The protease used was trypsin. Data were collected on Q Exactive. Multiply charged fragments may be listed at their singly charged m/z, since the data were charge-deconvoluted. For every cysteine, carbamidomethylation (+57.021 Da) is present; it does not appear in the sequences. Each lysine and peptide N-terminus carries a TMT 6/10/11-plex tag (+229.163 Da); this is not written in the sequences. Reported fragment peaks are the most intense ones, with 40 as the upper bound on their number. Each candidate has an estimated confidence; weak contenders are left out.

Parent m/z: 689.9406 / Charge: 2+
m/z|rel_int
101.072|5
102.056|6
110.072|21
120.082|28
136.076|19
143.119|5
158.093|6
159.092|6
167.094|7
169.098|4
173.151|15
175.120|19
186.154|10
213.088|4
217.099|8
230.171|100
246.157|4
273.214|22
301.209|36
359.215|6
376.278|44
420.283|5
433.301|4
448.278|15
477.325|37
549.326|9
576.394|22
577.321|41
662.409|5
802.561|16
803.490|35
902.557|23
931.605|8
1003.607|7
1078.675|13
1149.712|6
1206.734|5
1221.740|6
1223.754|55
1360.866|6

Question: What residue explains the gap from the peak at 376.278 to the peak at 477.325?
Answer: The match is threonine (T): gap 101.047, residue mass 101.048.

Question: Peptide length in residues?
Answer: It has 8 residues.

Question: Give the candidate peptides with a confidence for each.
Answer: AFELLVTK
Certainty: almost certain, 99%

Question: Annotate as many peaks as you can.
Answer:
* 102.056 = imm E
* 120.082 = imm F
* 230.171 = intact tag
* 273.214 = a1
* 301.209 = b1
* 376.278 = y1
* 420.283 = a2
* 448.278 = b2
* 477.325 = y2
* 549.326 = a3
* 576.394 = y3
* 577.321 = b3
* 802.561 = y5
* 803.490 = b5
* 902.557 = b6
* 931.605 = y6
* 1003.607 = b7
* 1078.675 = y7